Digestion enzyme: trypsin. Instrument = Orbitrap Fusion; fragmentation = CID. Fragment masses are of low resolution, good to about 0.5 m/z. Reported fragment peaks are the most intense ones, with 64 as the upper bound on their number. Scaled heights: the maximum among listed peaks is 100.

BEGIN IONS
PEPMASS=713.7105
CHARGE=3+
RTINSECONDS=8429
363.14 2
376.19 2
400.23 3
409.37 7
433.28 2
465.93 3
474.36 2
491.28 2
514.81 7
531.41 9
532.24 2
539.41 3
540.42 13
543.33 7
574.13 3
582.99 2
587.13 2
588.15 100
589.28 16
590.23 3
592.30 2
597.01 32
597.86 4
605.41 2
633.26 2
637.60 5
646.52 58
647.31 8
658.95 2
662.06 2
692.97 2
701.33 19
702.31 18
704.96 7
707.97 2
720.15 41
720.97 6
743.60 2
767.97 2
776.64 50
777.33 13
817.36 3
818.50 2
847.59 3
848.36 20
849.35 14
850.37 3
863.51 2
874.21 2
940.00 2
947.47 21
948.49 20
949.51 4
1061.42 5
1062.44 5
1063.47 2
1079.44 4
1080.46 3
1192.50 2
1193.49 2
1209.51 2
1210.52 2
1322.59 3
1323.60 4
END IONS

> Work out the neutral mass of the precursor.
2138.110 Da, where the mass equals 3 times (m/z − 1.00728).

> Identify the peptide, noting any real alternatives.
AQGFTEDTIVFLPQTDK(tmt) (almost certain)

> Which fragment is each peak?
409.37 -> y5(2+) | 465.93 -> y6(2+) | 539.41 -> y7(2+) | 662.06 -> b12(2+) | 701.33 -> b13-H2O(2+) | 720.15 -> y4 | 720.97 -> y4 iso1 | 817.36 -> y5 | 1062.44 -> b10 | 1063.47 -> b10 iso1 | 1322.59 -> b12

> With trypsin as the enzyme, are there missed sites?
No, none.

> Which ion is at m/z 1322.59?
The peak at m/z 1322.59 is b12: the first 12 residues (AQGFTEDTIVFL), charge 1+.

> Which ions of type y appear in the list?
y4, y5, y6 and y7.